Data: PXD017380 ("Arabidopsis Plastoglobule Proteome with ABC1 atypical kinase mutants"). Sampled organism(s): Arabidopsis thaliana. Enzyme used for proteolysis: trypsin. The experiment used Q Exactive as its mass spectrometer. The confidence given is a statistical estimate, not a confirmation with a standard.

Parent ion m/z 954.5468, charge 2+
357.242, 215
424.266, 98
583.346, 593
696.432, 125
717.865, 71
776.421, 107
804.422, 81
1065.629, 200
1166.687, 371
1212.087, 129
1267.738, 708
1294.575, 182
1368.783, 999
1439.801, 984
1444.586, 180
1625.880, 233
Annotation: 583.346 = y5+ | 696.432 = y6+ | 804.422 = y15-NH3++ | 1065.629 = y9+ | 1166.687 = y10+ | 1267.738 = y11+ | 1368.783 = y12+ | 1439.801 = y13+
Candidates:
1) GLLGQATTTLQQLPEPIK: probable
PTMs: none
Formula: C85H146N22O27
Calculated monoisotopic mass: 1907.0728 Da
Precursor mass error: +3.3 ppm
Matched intensity: 77%
Backbone bonds with an ion: 7 of 17
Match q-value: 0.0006